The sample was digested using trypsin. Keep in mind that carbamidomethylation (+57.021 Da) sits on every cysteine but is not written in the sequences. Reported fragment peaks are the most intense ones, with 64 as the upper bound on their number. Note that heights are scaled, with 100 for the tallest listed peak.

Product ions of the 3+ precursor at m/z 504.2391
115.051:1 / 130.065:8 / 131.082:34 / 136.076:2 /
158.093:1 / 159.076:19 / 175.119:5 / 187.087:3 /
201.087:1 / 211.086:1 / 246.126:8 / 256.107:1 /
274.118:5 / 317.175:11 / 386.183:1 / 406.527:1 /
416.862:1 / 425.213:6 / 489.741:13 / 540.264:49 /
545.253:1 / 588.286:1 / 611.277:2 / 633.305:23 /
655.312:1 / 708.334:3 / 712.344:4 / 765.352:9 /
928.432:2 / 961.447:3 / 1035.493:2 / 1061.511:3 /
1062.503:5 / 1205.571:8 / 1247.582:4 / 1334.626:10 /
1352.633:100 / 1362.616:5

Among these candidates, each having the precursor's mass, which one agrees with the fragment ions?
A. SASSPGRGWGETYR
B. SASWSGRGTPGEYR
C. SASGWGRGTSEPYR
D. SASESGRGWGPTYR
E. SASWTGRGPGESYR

E (SASWTGRGPGESYR).

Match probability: 0.99
Annotation:
175.12 y1
425.21 y3
611.28 y5
708.33 y6
765.35 y7
489.74 y9 2+
540.26 y10 2+
633.31 y11 2+
1352.63 y12
712.34 y13 2+
159.08 b2
158.09 y1-NH3
961.45 y9-NH3
1061.51 y10-H2O
1062.50 y10-NH3
1247.58 y11-H2O
1334.63 y12-H2O
131.08 a2
256.11 int(SW-H2O)
274.12 int(SW)
136.08 imm(Y)